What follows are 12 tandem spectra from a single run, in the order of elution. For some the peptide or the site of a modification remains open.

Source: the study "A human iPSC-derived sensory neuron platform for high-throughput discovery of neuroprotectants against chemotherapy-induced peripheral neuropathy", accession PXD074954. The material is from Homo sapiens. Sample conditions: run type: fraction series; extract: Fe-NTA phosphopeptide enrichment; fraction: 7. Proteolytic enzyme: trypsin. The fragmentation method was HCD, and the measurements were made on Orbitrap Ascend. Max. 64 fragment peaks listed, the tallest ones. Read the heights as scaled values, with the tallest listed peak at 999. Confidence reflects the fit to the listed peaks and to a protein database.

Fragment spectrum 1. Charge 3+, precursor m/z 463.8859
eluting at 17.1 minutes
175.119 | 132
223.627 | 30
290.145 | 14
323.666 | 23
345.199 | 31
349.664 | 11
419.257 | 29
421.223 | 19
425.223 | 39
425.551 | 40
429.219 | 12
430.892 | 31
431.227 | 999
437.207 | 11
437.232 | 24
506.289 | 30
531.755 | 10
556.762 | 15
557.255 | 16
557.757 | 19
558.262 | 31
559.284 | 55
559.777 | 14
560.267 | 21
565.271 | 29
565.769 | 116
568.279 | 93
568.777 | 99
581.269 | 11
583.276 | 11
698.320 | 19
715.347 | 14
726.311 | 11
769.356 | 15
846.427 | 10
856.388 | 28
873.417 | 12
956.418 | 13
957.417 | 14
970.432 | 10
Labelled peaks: [(175.119, "y1"), (223.627, "y3^2"), (290.145, "y2"), (323.666, "y5^2"), (419.257, "b1"), (429.219, "y3-NH3"), (431.227, "p-H3PO4^3"), (437.207, "y8-H3PO4^2"), (506.289, "b2"), (558.262, "y4-NH3"), (559.284, "b8-H3PO4^2"), (715.347, "y6-H3PO4"), (726.311, "b4-H2O"), (846.427, "b6-H3PO4"), (873.417, "y8-H3PO4")]
Peptide candidates:
  (tmtpro)-NSAS(ph)AERDR 85%
  (tmtpro)-NS(ph)ASAERDR 15%
Modifications: a TMTpro tag on the N-terminus and phosphorylation on S4
Cleavages seen: 6 of 8
Measured neutral mass: 1388.636 Da
Order not fixed by the main ion series: A3-S4, A5-E6

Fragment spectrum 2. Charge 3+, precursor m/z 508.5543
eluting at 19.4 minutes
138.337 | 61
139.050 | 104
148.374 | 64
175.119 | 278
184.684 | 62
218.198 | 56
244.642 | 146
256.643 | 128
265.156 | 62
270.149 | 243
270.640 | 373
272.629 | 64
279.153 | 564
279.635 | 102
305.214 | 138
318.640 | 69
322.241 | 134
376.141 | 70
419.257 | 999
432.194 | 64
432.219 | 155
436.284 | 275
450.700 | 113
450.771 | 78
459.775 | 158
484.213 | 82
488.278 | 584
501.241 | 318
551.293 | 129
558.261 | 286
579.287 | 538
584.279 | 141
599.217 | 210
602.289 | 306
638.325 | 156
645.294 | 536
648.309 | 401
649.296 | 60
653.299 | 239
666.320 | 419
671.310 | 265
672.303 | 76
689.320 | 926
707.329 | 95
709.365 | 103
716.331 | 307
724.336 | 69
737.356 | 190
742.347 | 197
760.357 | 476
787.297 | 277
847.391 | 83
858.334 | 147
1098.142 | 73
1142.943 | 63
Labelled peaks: [(175.119, "y1"), (305.214, "cleaved tag"), (419.257, "b1"), (432.219, "y3"), (501.241, "y4-H3PO4"), (551.293, "a2"), (579.287, "b2"), (599.217, "y4"), (602.289, "y5-H3PO4"), (638.325, "a3"), (648.309, "b3-H2O"), (649.296, "b3-NH3"), (666.320, "b3"), (689.320, "y6-H3PO4"), (709.365, "a4"), (737.356, "b4"), (760.357, "y7-H3PO4"), (787.297, "y6"), (847.391, "y8-H3PO4"), (858.334, "y7")]
Peptide candidates:
  (tmtpro)-NC(cam)SASTS(ph)QER 98%
Modifications: a TMTpro tag on the N-terminus, carbamidomethylation on C2 and phosphorylation on S7
Cleavages seen: 7 of 9
Measured neutral mass: 1522.641 Da
Order not fixed by the main ion series: S5-T6, Q8-E9

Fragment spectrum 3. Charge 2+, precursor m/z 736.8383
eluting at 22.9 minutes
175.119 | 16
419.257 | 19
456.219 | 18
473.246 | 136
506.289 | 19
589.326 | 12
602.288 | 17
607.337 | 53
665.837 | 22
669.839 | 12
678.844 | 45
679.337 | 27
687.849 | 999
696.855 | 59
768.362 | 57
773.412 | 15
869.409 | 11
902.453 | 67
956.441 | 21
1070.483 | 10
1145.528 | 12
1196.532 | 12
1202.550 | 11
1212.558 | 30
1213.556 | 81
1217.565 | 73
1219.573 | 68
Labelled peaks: [(175.119, "y1"), (419.257, "b1"), (456.219, "y5-NH3"), (473.246, "y5"), (506.289, "b2"), (589.326, "b3-H2O"), (602.288, "y6"), (607.337, "b3"), (687.849, "p-H3PO4^2"), (768.362, "y8-H3PO4"), (773.412, "b5-H3PO4"), (869.409, "y9-H3PO4"), (902.453, "b6-H3PO4"), (956.441, "y10-H3PO4")]
Peptide candidates:
  (tmtpro)-NSTPS(ph)EPGSGR 98%
Modifications: a TMTpro tag on the N-terminus and phosphorylation on S5
Cleavages seen: 6 of 10
Measured neutral mass: 1471.662 Da
Order not fixed by the main ion series: P4-S5, P7-G10

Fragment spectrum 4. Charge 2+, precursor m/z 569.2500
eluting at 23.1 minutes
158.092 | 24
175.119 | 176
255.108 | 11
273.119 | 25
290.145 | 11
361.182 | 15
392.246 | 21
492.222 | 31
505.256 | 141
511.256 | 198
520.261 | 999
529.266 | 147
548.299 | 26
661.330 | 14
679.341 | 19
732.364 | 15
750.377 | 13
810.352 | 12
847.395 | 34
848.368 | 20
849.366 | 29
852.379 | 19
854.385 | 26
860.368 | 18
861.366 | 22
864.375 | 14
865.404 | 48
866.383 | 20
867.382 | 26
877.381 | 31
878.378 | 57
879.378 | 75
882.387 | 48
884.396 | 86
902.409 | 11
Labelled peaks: [(158.092, "y1-NH3"), (175.119, "y1"), (273.119, "y2-NH3"), (290.145, "y2"), (361.182, "y3"), (392.246, "b1"), (492.222, "y4"), (520.261, "p-H3PO4^2"), (548.299, "b3-H3PO4"), (679.341, "b4-H3PO4"), (750.377, "b5-H3PO4"), (865.404, "b6-H3PO4")]
Peptide candidates:
  (tmtpro)-SSS(ph)MADR 50%
  (tmtpro)-SS(ph)SMADR 45%
Measured neutral mass: 1136.485 Da

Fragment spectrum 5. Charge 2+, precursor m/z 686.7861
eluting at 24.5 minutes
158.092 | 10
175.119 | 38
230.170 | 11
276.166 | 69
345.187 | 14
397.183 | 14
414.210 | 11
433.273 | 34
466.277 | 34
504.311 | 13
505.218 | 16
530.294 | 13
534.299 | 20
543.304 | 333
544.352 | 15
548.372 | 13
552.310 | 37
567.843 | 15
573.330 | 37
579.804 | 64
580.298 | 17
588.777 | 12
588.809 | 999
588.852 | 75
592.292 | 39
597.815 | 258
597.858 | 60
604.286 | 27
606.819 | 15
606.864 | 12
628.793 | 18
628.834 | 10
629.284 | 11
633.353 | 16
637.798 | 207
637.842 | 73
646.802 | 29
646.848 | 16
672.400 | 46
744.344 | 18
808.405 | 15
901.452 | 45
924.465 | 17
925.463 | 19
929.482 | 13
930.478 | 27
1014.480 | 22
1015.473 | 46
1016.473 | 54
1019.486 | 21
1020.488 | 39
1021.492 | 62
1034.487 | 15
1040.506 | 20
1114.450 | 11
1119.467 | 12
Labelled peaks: [(158.092, "y1-NH3"), (175.119, "y1"), (276.166, "y2"), (345.187, "y3-H3PO4"), (433.273, "b1"), (504.311, "b2"), (505.218, "y4-H3PO4"), (573.330, "b3-H3PO4"), (604.286, "y5-H3PO4"), (637.798, "p-H3PO4^2"), (672.400, "b4-H3PO4")]
Peptide candidates:
  (tmtpro)-QAS(ph)VC(cam)S(ph)TR 98%
Modifications: a TMTpro tag on the N-terminus, phosphorylation on S3, carbamidomethylation on C5 and phosphorylation on S6
Cleavages seen: 4 of 7
Measured neutral mass: 1371.558 Da
Order not fixed by the main ion series: S3-S6

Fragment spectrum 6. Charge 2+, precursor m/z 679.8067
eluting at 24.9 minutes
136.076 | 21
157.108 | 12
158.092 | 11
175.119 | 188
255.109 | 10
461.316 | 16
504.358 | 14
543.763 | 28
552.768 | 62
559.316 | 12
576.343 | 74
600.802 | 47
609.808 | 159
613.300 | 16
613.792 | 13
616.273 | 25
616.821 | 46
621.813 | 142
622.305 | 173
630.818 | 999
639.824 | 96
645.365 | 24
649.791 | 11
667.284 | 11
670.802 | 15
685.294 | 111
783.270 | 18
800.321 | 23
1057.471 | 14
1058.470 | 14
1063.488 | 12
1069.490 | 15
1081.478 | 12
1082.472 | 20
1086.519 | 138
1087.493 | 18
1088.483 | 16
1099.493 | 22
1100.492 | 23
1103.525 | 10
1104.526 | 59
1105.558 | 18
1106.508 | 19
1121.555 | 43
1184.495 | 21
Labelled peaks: [(136.076, "imm. Y"), (157.108, "y1-H2O"), (158.092, "y1-NH3"), (175.119, "y1"), (461.316, "b1"), (543.763, "b6-H3PO4^2"), (559.316, "b2-NH3"), (576.343, "b2"), (616.273, "y4"), (630.818, "p-H3PO4^2"), (645.365, "b3-H3PO4"), (670.802, "p-H2O^2"), (685.294, "y5-H3PO4"), (783.270, "y5"), (800.321, "y6-H3PO4"), (1086.519, "b6-H3PO4"), (1184.495, "b6")]
Peptide candidates:
  (tmtpro)-RDS(ph)YYDR 99%
Modifications: a TMTpro tag on the N-terminus and phosphorylation on S3
Cleavages seen: 4 of 6
Measured neutral mass: 1357.599 Da
Order not fixed by the main ion series: Y4-D6

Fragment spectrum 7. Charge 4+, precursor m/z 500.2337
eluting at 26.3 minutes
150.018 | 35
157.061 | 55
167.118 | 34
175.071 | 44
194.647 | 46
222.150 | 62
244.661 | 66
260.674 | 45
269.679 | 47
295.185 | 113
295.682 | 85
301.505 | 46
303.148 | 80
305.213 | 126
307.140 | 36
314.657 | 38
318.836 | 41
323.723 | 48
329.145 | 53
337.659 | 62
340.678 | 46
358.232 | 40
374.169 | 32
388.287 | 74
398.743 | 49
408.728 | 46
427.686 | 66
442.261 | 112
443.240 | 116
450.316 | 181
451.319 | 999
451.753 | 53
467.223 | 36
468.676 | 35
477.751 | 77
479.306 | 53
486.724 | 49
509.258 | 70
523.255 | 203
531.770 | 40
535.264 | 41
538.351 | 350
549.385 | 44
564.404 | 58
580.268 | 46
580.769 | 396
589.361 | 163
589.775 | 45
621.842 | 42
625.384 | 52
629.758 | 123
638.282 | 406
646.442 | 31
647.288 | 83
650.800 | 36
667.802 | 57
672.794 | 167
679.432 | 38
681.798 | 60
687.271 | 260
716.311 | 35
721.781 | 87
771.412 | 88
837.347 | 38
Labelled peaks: [(157.061, "SS-H2O internal"), (175.071, "SS internal"), (260.674, "y2-H2O^2"), (269.679, "y2^2"), (295.682, "b2^2"), (305.213, "cleaved tag"), (408.728, "b4^2"), (443.240, "b5-H3PO4^2"), (451.319, "y1"), (523.255, "b6-H3PO4^2"), (538.351, "y2"), (580.769, "b7-H3PO4^2"), (625.384, "y3"), (629.758, "b7^2"), (638.282, "b8-H3PO4^2"), (681.798, "b9-H3PO4^2"), (687.271, "b8^2"), (721.781, "b9-H2O^2")]
Peptide candidates:
  (tmtpro)-ERPES(ph)C(cam)DDSSK(tmtpro) 99%
Modifications: a TMTpro tag on the N-terminus, phosphorylation on S5, carbamidomethylation on C6 and a TMTpro tag on K11
Cleavages seen: 6 of 10
Measured neutral mass: 1996.906 Da
Order not fixed by the main ion series: E1-R2, P3-E4, S5-D7

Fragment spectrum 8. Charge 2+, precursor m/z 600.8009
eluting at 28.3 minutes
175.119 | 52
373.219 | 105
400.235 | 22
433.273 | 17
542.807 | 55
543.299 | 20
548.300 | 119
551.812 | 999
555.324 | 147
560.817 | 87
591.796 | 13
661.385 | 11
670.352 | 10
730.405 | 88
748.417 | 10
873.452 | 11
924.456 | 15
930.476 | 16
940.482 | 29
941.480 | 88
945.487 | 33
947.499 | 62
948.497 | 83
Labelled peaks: [(175.119, "y1"), (373.219, "y3"), (433.273, "b1"), (548.300, "b2"), (551.812, "p-H3PO4^2"), (555.324, "y5-H3PO4"), (591.796, "p-H2O^2"), (661.385, "b3"), (670.352, "y6-H3PO4"), (730.405, "b4-H3PO4")]
Peptide candidates:
  (tmtpro)-QDIS(ph)PTR 95%
  (tmtpro)-QDISPT(ph)R 5%
Modifications: a TMTpro tag on the N-terminus and phosphorylation on S4
Cleavages seen: 5 of 6
Measured neutral mass: 1199.587 Da
Order not fixed by the main ion series: P5-T6

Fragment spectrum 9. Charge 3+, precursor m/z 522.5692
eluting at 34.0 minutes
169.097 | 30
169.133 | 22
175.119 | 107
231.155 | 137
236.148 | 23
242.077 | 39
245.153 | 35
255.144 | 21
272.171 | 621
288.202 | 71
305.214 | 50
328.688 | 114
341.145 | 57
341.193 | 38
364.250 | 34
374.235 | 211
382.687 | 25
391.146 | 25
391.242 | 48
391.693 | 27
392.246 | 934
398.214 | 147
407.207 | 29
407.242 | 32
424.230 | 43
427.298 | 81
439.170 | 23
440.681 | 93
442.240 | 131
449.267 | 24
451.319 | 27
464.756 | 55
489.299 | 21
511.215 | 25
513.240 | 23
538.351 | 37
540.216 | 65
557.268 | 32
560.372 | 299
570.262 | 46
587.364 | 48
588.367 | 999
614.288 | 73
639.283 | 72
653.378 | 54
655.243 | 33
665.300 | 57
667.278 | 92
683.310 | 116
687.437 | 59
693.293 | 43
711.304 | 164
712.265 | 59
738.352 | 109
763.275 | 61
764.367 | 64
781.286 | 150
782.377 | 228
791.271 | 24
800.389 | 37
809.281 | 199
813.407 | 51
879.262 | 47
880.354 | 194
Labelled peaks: [(175.119, "y1"), (255.144, "y2-NH3"), (272.171, "y2"), (305.214, "cleaved tag"), (341.193, "y3-H3PO4"), (364.250, "a1"), (391.146, "y7-H3PO4^2"), (392.246, "b1"), (439.170, "y3"), (440.681, "y8-H3PO4^2"), (442.240, "y4-H3PO4"), (489.299, "b2"), (540.216, "y4"), (557.268, "y5-H3PO4"), (560.372, "a3"), (588.367, "b3"), (614.288, "y6-H3PO4"), (655.243, "y5"), (687.437, "b4"), (712.265, "y6"), (781.286, "y7-H3PO4"), (879.262, "y7"), (880.354, "y8-H3PO4")]
Peptide candidates:
  (tmtpro)-SPVVS(ph)GDTS(ph)PR 99%
Modifications: a TMTpro tag on the N-terminus, phosphorylation on S5 and phosphorylation on S9
Cleavages seen: 10 of 10
Measured neutral mass: 1564.686 Da
Order not fixed by the main ion series: none

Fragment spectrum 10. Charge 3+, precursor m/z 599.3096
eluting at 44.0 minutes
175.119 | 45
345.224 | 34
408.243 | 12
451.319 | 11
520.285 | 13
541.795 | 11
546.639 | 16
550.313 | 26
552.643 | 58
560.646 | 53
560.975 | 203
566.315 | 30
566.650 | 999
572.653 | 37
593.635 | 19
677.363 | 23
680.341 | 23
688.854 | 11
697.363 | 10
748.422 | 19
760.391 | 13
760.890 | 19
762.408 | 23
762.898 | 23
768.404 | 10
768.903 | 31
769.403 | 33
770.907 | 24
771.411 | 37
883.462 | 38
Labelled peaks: [(175.119, "y1"), (345.224, "y3"), (408.243, "b4-H3PO4^2"), (520.285, "y9^2"), (566.650, "p-H3PO4^3"), (593.635, "p-NH3^3"), (677.363, "b9-H3PO4^2"), (762.408, "b11-H3PO4^2"), (768.404, "y7-H2O"), (883.462, "y8")]
Peptide candidates:
  (tmtpro)-S(ph)RERPSQPEGLR 90%
Modifications: a TMTpro tag on the N-terminus and phosphorylation on S1
Cleavages seen: 4 of 11
Measured neutral mass: 1794.907 Da
Order not fixed by the main ion series: S1-E3, P5-E9, G10-L11

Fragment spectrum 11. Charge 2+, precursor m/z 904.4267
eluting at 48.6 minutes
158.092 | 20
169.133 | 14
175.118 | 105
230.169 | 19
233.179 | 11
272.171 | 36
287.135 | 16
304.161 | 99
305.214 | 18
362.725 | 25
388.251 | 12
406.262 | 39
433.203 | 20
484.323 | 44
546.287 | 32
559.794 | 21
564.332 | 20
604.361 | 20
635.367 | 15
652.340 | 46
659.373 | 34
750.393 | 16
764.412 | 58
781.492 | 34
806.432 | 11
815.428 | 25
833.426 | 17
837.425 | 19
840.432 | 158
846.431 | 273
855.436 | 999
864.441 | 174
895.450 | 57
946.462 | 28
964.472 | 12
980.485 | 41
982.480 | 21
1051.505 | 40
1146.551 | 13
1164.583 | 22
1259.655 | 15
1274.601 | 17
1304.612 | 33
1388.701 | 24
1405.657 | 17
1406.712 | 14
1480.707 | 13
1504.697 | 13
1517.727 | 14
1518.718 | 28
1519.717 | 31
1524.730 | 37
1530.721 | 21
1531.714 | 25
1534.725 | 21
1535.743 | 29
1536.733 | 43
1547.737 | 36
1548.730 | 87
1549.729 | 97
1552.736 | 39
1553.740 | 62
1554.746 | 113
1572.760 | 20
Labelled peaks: [(158.092, "y1-NH3"), (175.118, "y1"), (287.135, "y2-NH3"), (304.161, "y2"), (305.214, "cleaved tag"), (406.262, "b1"), (433.203, "y3"), (546.287, "y4"), (564.332, "b3"), (635.367, "b4"), (659.373, "y5"), (764.412, "b5"), (815.428, "y7-H3PO4"), (855.436, "p-H3PO4^2"), (895.450, "b6"), (946.462, "y8-H3PO4"), (964.472, "b7-H2O"), (982.480, "b7"), (1051.505, "b8-H3PO4"), (1146.551, "y10-H3PO4"), (1164.583, "b9-H3PO4"), (1304.612, "y12-H3PO4"), (1406.712, "b11-H3PO4"), (1504.697, "b11"), (1535.743, "b12-H3PO4"), (1536.733, "b12-H3PO4 iso1")]
Peptide candidates:
  (tmtpro)-TGTAEMSS(ph)ILEER 90%
  (tmtpro)-TGTAEMS(ph)SILEER 5%
Modifications: a TMTpro tag on the N-terminus and phosphorylation on S8
Cleavages seen: 11 of 12
Measured neutral mass: 1806.839 Da
Order not fixed by the main ion series: G2-T3

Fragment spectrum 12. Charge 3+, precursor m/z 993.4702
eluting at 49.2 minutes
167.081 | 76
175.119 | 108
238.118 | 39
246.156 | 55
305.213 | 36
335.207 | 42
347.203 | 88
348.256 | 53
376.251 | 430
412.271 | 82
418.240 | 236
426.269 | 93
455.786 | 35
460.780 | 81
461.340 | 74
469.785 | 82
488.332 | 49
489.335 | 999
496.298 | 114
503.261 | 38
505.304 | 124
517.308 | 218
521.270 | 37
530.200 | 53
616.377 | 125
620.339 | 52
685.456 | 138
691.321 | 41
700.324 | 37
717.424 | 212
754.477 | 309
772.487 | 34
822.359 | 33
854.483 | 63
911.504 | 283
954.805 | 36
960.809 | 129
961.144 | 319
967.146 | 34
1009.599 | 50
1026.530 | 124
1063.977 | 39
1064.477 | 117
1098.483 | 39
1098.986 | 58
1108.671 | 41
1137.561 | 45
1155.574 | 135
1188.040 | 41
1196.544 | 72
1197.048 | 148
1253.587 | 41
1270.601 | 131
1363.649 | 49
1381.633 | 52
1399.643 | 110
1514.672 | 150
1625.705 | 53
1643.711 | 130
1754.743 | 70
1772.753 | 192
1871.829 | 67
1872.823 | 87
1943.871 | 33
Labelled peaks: [(175.119, "y1"), (246.156, "y2"), (305.213, "cleaved tag"), (347.203, "y3"), (348.256, "a1"), (376.251, "b1"), (418.240, "y4"), (461.340, "a2"), (489.335, "b2"), (517.308, "y5"), (616.377, "y6"), (685.456, "b4"), (691.321, "y13-H2O^2"), (700.324, "y13^2"), (717.424, "y7"), (754.477, "b5-H3PO4"), (822.359, "y15^2"), (854.483, "y8"), (911.504, "y9"), (960.809, "p-H3PO4^3"), (961.144, "p-H3PO4^3 iso1"), (1009.599, "b8-H3PO4"), (1026.530, "y10"), (1063.977, "y20^2"), (1098.483, "y21-H3PO4^2"), (1098.986, "y21-H3PO4^2 iso1"), (1108.671, "b9-H3PO4"), (1137.561, "y11-H2O"), (1155.574, "y11"), (1196.544, "y23-H3PO4^2"), (1197.048, "y23-H3PO4^2 iso1"), (1270.601, "y12"), (1381.633, "y13-H2O"), (1399.643, "y13"), (1514.672, "y14"), (1625.705, "y15-H2O"), (1643.711, "y15"), (1754.743, "y16-H2O"), (1772.753, "y16"), (1871.829, "y17"), (1872.823, "y17 iso1")]
Peptide candidates:
  (tmtpro)-AIPVS(ph)PSAVEEDEDEDGHTVVATAR 90%
  (tmtpro)-AIPVSPS(ph)AVEEDEDEDGHTVVATAR 10%
Modifications: a TMTpro tag on the N-terminus and phosphorylation on S5
Cleavages seen: 21 of 24
Measured neutral mass: 2977.389 Da
Order not fixed by the main ion series: P3-V4, P6-A8